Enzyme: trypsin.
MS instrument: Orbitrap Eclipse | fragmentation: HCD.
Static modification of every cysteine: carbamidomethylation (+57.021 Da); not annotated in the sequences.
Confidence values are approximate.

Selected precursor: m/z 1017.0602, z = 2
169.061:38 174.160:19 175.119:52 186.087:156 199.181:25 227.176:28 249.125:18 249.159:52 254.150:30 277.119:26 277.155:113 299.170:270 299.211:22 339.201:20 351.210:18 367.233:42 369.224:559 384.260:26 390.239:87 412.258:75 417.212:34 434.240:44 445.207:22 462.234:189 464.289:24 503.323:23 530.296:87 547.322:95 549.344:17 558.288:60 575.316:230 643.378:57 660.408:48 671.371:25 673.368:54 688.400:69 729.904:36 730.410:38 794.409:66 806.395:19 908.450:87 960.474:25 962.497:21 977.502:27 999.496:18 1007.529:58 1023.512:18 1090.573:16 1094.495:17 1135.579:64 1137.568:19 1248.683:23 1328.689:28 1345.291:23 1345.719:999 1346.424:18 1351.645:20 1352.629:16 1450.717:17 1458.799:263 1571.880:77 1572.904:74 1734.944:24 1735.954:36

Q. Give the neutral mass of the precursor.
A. It comes to 2032.106 Da, via (m/z − 1.00728) × 2.

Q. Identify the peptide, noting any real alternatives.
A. GQIYILPIQVNPVNDPPR, 99%

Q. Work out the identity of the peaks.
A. b2-NH3 (169.061), y1 (175.119), b2 (186.087), int. IL-CO (199.181), int. IL (227.176), int. IY-CO (249.159), int. IY (277.155), b3 (299.170), int. PIQ (339.201), y3-H2O (351.210), y3 (369.224), int. IYI (390.239), a4 (434.240), b4-NH3 (445.207), b4 (462.234), int. IYIL (503.323), a5 (547.322), b5-NH3 (558.288), b5 (575.316), a6 (660.408), b6-NH3 (671.371), y12++ (673.368), b6 (688.400), y13++ (729.904), y13++ M+1 (730.410), y7 (794.409), y8 (908.450), y9 (1007.529), y10 (1135.579), y12-NH3 (1328.689), y12 (1345.719), y13 (1458.799), y14 (1571.880), y15 (1734.944), y15 M+1 (1735.954)

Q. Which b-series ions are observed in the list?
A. b2, b3, b4, b5 and b6.

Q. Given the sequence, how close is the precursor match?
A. With a calculated m/z of 1017.0626, the error comes to -2.3 ppm.

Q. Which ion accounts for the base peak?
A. Assignment for m/z 1345.719: y12, i.e. the last 12 residues (PIQVNPVNDPPR), charge 1+.